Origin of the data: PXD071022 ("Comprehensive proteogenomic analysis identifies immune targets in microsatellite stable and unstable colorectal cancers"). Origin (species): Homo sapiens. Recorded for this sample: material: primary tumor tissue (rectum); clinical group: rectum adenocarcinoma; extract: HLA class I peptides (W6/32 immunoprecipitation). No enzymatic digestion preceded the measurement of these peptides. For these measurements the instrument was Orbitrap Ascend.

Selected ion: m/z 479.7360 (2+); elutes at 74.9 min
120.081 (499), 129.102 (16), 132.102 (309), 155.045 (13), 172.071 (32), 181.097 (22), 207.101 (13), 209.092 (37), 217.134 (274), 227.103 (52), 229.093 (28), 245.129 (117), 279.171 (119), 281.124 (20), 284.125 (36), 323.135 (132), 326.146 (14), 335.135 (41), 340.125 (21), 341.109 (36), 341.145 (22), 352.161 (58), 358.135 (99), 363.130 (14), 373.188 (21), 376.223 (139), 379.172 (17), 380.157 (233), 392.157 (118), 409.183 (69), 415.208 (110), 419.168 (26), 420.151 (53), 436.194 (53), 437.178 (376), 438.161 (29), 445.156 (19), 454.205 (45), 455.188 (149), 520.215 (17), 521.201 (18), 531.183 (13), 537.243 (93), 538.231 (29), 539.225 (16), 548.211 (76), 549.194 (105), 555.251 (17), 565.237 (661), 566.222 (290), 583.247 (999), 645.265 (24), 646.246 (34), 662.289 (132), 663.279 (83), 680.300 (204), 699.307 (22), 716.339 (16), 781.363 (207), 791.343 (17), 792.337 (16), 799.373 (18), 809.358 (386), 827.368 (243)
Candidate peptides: {"QPNGGEPFL": "very strong"}
Formula: C43H63N11O14 | Theoretical neutral mass: 957.4556 Da | Precursor mass error: +1.9 ppm | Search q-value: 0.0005 | Measured neutral mass: 957.457 Da | Stretches of unproven order: Q1-G5
Annotated peaks: b6 (583.25), b6-H2O (565.24), imm. F (120.08), b8-H2O (809.36), b5-NH3 (437.18), y1 (132.10), b6-NH3 (566.22), int PF-CO (217.13), b8 (827.37), b4-NH3 (380.16), b7 (680.30), int PNGGE (455.19), y3 (376.22), b3-NH3 (323.14), b7-H2O (662.29), y2 (279.17), int PF (245.13), int NGGE (358.14), b7-NH3 (663.28), b5-H2O (436.19), int EP (227.10), b5 (454.21), b2-NH3 (209.09), int GEP (284.13), int NG (172.07), int NGG (229.09), int GGEP (341.15), a8 (799.37), b4-H2O (379.17), a6 (555.25), int PNGG (326.15)